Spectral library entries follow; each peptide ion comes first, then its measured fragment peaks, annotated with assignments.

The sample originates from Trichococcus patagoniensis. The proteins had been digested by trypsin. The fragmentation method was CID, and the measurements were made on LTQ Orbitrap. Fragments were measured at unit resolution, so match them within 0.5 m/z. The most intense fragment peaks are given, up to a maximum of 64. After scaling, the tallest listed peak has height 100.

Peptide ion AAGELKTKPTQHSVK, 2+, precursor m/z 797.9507
333.2 : 5 [y3]; 367.0 : 6; 371.0 : 6; 442.0 : 10 [b5]; 443.3 : 5
551.3 : 5; 570.3 : 9 [b6]; 590.4 : 6; 614.2 : 7; 623.1 : 5
632.3 : 23; 633.7 : 26 [y11^2+]; 634.7 : 14; 635.4 : 5; 636.5 : 6
638.8 : 9; 650.3 : 25; 653.3 : 8 [b7-H2O]; 654.3 : 6; 657.3 : 6
666.4 : 7; 671.1 : 13 [b7]; 675.9 : 9; 686.6 : 5; 689.8 : 6
699.1 : 7 [y6]; 710.7 : 10; 716.1 : 14; 716.8 : 6; 724.7 : 41 [b14^2+]
725.5 : 43; 727.1 : 8 [y13^2+]; 734.2 : 39; 737.5 : 8; 749.0 : 7
762.4 : 5 [y14^2+]; 767.9 : 15; 772.0 : 19; 775.8 : 14; 778.3 : 30
780.0 : 49; 781.0 : 36; 785.3 : 20; 787.6 : 5; 789.2 : 100 [precursor-H2O^2+]
824.6 : 6; 843.4 : 7; 860.3 : 9; 879.1 : 7; 924.4 : 21 [y8]
925.5 : 13 [y8 isotope]; 1007.5 : 21; 1008.5 : 11; 1025.5 : 44 [y9]; 1026.5 : 29 [y9 isotope]
1043.7 : 6; 1125.0 : 6; 1125.9 : 6; 1153.4 : 13 [y10]; 1154.4 : 14
1244.4 : 6 [b12-H2O]; 1262.4 : 8 [b12]; 1263.6 : 6; 1267.0 : 7
Match confidence: confident, 99%

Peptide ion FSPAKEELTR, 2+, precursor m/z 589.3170
175.0 : 1; 217.9 : 2; 234.9 : 3 [b2]; 241.9 : 1; 255.8 : 1
276.2 : 1; 297.4 : 3; 375.3 : 3 [a4]; 388.3 : 7 [y6^2+]; 389.5 : 4
400.4 : 1; 402.9 : 3; 413.9 : 1; 423.7 : 3 [y7^2+]; 426.4 : 2
428.6 : 4; 442.1 : 1; 443.5 : 2; 445.1 : 3; 455.0 : 1
458.1 : 2; 461.2 : 2; 462.4 : 2; 472.2 : 94 [y8^2+]; 473.1 : 7
474.8 : 1; 479.0 : 2; 502.3 : 1; 506.7 : 3; 512.2 : 3
515.7 : 13 [y9^2+]; 518.3 : 3 [y4]; 521.0 : 4; 545.2 : 2; 552.9 : 1
557.6 : 2; 567.0 : 2; 568.2 : 2; 570.6 : 7; 571.4 : 9
572.3 : 5; 574.2 : 1; 580.2 : 100 [precursor-H2O^2+]; 580.9 : 6; 640.3 : 2
647.2 : 12 [y5]; 681.2 : 1; 697.8 : 2; 701.7 : 1; 712.8 : 2
750.3 : 1; 751.2 : 1; 760.0 : 2; 775.5 : 10 [y6]; 789.2 : 2
803.6 : 1; 830.9 : 1; 831.6 : 1; 843.4 : 2; 846.4 : 2 [y7]
902.2 : 2 [b8]; 943.5 : 12 [y8]; 1003.1 : 3; 1003.8 : 2
Match confidence: confident, 99%

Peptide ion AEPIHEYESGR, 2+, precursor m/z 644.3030
229.0 : 3; 280.8 : 2; 286.2 : 2; 298.2 : 1; 299.7 : 1
319.4 : 2; 381.2 : 1; 387.5 : 2; 403.3 : 1; 407.8 : 1
410.8 : 1; 439.2 : 9 [y7^2+]; 441.6 : 2; 482.8 : 1; 492.4 : 1
494.3 : 2; 501.1 : 3; 516.4 : 10; 529.2 : 2; 535.2 : 3
544.2 : 100 [y9^2+]; 545.1 : 2; 546.8 : 2; 548.2 : 4 [b5]; 557.7 : 1
559.8 : 3; 578.1 : 2; 598.6 : 3; 599.9 : 3; 601.1 : 1
604.6 : 1; 611.4 : 6 [y5]; 616.2 : 4; 619.5 : 5; 621.2 : 3
626.4 : 17; 627.2 : 3; 629.1 : 2; 633.2 : 7; 635.1 : 10 [precursor-H2O^2+]
665.4 : 2; 677.3 : 2; 735.5 : 2; 740.5 : 7 [y6]; 748.7 : 2
769.3 : 2; 777.7 : 2; 779.2 : 3; 780.6 : 1; 803.2 : 2
813.0 : 2; 824.4 : 2; 825.8 : 1; 835.4 : 2; 840.1 : 5
877.3 : 15 [y7]; 891.4 : 1; 899.2 : 2; 919.1 : 1; 943.8 : 2
963.8 : 4; 969.3 : 6 [b8]; 999.9 : 3; 1087.6 : 5 [y9]
Match confidence: confident, 99%

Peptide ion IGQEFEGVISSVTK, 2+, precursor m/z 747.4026
298.3 : 8; 348.1 : 8; 358.7 : 7; 385.9 : 16; 400.4 : 11
421.9 : 10; 427.8 : 8 [b4]; 434.6 : 9; 435.2 : 10; 511.1 : 11
521.2 : 48 [y5]; 539.4 : 7; 540.1 : 13; 546.4 : 7; 557.4 : 7
561.9 : 11; 575.2 : 10 [b5]; 591.1 : 7; 596.2 : 7; 598.6 : 9
601.1 : 16; 631.8 : 8; 633.7 : 18; 634.5 : 50; 643.0 : 8
647.7 : 19; 653.5 : 14; 662.5 : 20 [y12^2+]; 682.1 : 8; 690.5 : 7 [y13^2+]
695.4 : 20; 704.3 : 46 [b6]; 711.2 : 9; 712.6 : 11; 715.8 : 21
717.8 : 10; 725.3 : 7; 729.4 : 32; 730.4 : 40; 732.4 : 14
733.4 : 17 [y7]; 738.4 : 45 [precursor-H2O^2+]; 790.2 : 87 [y8]; 791.0 : 10; 834.4 : 7
843.6 : 12; 852.7 : 8; 860.1 : 36 [b8]; 877.2 : 9; 880.2 : 15
915.7 : 12; 919.2 : 73 [y9]; 919.8 : 12; 973.2 : 43 [b9]; 1016.2 : 8
1060.2 : 10 [b10]; 1066.3 : 100 [y10]; 1067.0 : 23; 1187.0 : 13; 1195.5 : 40 [y11]
1228.1 : 10; 1246.2 : 20 [b12]; 1323.6 : 12 [y12]; 1380.5 : 18 [y13]
Match confidence: confident, 99%

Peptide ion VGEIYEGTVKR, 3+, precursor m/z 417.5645
129.2 : 8 [a2]; 130.1 : 1; 147.1 : 3; 156.9 : 6; 175.2 : 3 [y1]
209.2 : 2; 226.2 : 12; 243.1 : 3; 244.1 : 14; 245.1 : 2
261.0 : 9; 271.4 : 3; 280.9 : 2; 285.9 : 3; 288.3 : 3
329.2 : 2; 345.3 : 4 [y6^2+]; 359.4 : 2; 361.1 : 7; 362.4 : 1
370.7 : 3; 381.1 : 3; 382.2 : 5; 387.5 : 2; 391.2 : 4
394.7 : 1; 398.6 : 6; 399.3 : 8 [b4]; 400.2 : 8; 405.0 : 19
406.0 : 2; 407.8 : 12; 408.7 : 5; 425.5 : 1; 426.6 : 17 [y7^2+]
427.4 : 2; 435.9 : 2; 442.2 : 10; 443.1 : 2; 453.8 : 7
474.2 : 3; 483.3 : 20 [y8^2+]; 484.6 : 1; 485.6 : 2; 486.3 : 1
524.7 : 3; 538.9 : 7; 547.9 : 46 [y9^2+]; 559.6 : 2; 560.4 : 2
561.3 : 4; 562.3 : 2; 567.1 : 4; 572.2 : 2; 576.3 : 100 [y10^2+]
577.1 : 2; 589.2 : 61; 590.2 : 19; 591.5 : 3; 689.2 : 2
704.4 : 6; 705.4 : 2; 773.1 : 2; 852.4 : 4 [y7]
Match confidence: confident, 99%

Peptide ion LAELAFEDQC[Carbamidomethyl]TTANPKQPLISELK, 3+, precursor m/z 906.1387
313.6 : 2; 384.9 : 2; 427.1 : 2 [b4]; 476.2 : 2; 498.0 : 8 [b5]
532.1 : 2; 576.9 : 4 [y10^2+]; 616.7 : 2; 633.8 : 7 [y11^2+]; 644.9 : 8
646.3 : 2; 720.4 : 1; 740.4 : 2; 746.3 : 1; 763.9 : 2
770.4 : 1; 774.1 : 4; 788.3 : 1; 799.4 : 3 [y7]; 801.8 : 3 [y21^3+]
843.3 : 2; 845.0 : 13 [y22^3+]; 850.1 : 2; 850.7 : 6 [y15^2+]; 857.2 : 2
860.2 : 2; 868.5 : 2; 870.6 : 2; 888.7 : 2; 889.6 : 3
890.5 : 2; 891.5 : 2; 892.6 : 1; 895.2 : 2; 897.4 : 1
914.4 : 3 [y16^2+]; 965.4 : 2; 972.0 : 28 [y17^2+]; 1019.5 : 2; 1027.6 : 4
1028.3 : 2; 1036.2 : 27 [y18^2+]; 1037.1 : 18; 1040.5 : 2; 1101.9 : 4
1110.1 : 100 [y19^2+]; 1111.0 : 5; 1116.3 : 1; 1120.8 : 3 [b20^2+]; 1121.6 : 2
1136.7 : 2; 1137.5 : 2; 1145.7 : 62 [y20^2+]; 1202.1 : 21 [y21^2+]; 1258.0 : 3
1266.9 : 8; 1276.2 : 2; 1433.1 : 1; 1450.0 : 2; 1451.2 : 3
1459.2 : 2; 1564.5 : 2 [b14]; 1565.4 : 2 [b14 isotope]; 1699.7 : 2 [y15]
Match confidence: confident, 99%